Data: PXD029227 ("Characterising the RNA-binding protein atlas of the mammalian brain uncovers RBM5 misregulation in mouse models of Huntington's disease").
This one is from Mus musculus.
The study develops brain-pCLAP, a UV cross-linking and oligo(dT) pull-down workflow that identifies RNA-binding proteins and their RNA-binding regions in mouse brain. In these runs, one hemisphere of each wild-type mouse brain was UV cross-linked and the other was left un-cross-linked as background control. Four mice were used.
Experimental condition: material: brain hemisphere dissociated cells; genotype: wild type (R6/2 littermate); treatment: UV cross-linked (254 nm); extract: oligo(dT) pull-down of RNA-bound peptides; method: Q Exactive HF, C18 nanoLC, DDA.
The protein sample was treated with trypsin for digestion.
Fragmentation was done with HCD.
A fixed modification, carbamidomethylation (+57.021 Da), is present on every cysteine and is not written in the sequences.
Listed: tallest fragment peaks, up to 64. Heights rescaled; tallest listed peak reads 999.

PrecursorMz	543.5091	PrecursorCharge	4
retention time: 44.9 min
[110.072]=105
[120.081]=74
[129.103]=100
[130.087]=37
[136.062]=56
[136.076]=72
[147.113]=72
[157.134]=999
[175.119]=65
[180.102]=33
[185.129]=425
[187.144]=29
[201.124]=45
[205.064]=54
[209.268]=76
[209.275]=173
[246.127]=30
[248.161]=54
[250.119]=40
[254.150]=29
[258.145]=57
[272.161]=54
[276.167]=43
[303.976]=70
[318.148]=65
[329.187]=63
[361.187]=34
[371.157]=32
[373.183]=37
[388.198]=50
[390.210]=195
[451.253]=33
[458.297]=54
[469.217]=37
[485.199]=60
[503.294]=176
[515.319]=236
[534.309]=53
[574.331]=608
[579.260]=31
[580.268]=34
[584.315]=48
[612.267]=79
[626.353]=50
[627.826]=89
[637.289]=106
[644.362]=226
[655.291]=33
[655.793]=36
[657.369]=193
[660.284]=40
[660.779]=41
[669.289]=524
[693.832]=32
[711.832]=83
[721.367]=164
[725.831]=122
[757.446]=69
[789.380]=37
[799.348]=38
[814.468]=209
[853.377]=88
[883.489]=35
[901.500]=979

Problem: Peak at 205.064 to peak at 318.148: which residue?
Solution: The residue matching the gap of 113.084 is leucine or isoleucine (L/I), residue mass 113.084.

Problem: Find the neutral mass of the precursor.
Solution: Applying (m/z − 1.00728) × 4 yields 2170.007 Da.

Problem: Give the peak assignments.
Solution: y1+ = 175.12; y2+ = 276.17; y3+ = 390.21; y4+ = 503.29; y5+ = 574.33; y6+ = 721.37; y6++ = 361.19; b2+ = 205.06; b3+ = 318.15; b5+ = 579.26; b7+ = 853.38; b11++ = 612.27; b12++ = 669.29; b13++ = 725.83; b14++ = 799.35; y3-NH3+ = 373.18; y6-CH4SO+ = 657.37; y6-CH4SO++ = 329.19; b3-CH4SO+ = 254.15; b7-CH4SO+ = 789.38; b12-H2O++ = 660.28; b12-NH3++ = 660.78; int PGTD = 371.16; int PGTDN = 485.20; Imm-H = 110.07; Imm-F = 120.08

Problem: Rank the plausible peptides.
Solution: M[+15.9949]GINFHHPGTDNIM[+15.9949]ALNTR
Assignment confidence: 99%

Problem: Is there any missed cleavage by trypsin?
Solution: It has none.